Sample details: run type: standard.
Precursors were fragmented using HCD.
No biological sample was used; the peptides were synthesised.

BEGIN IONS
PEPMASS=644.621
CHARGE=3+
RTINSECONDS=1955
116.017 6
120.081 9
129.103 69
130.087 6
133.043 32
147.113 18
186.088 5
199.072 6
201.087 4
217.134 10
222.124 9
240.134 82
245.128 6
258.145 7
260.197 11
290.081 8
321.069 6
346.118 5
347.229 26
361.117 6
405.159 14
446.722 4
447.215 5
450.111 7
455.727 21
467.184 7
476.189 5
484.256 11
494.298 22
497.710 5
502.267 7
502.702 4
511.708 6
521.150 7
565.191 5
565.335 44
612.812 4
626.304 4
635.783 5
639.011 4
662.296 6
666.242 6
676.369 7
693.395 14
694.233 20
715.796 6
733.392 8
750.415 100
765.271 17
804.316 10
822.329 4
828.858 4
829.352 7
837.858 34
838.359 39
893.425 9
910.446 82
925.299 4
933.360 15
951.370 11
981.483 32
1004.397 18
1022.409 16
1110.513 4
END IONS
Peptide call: EKPFC(cam)C(cam)EAC(cam)GQAFSLK [0.99]
Formula: C82H126N22O26S3
Calculated mass: 1930.8376 Da
Bond coverage: 13 of 15
Neutral mass: 1930.841 Da
Ion assignments:
120.081  immonium F
129.103  y1-H2O
130.087  y1-NH3
133.043  immonium C(cam)
147.113  y1
186.088  internal GQ
201.087  internal EA
217.134  internal PF-CO
240.134  b2-H2O
245.128  internal PF
258.145  b2
260.197  y2
290.081  internal C(cam)E
321.069  internal C(cam)C(cam)
346.118  internal C(cam)GQ
347.229  y3
361.117  internal C(cam)EA
405.159  internal PFC(cam)
446.722  y8-H2O 2+
447.215  y8-NH3 2+
450.111  internal C(cam)C(cam)E
455.727  y8 2+
467.184  b7-H2O 2+
476.189  b7 2+
484.256  b4-H2O
494.298  y4
502.267  b4
502.702  b8-H2O 2+
511.708  b8 2+
521.150  internal C(cam)C(cam)EA
565.191  internal PFC(cam)C(cam)
565.335  y5
635.783  y11 2+
662.296  b5
676.369  y6-NH3
693.395  y6
694.233  internal PFC(cam)C(cam)E
715.796  y12 2+
733.392  y7-NH3
750.415  y7
765.271  internal PFC(cam)C(cam)EA
804.316  b6-H2O
822.329  b6
828.858  y14-H2O 2+
829.352  y14-NH3 2+
837.858  y14 2+
838.359  y14 2+ isotope
893.425  y8-NH3
910.446  y8
933.360  b7-H2O
951.370  b7
981.483  y9
1004.397  b8-H2O
1022.409  b8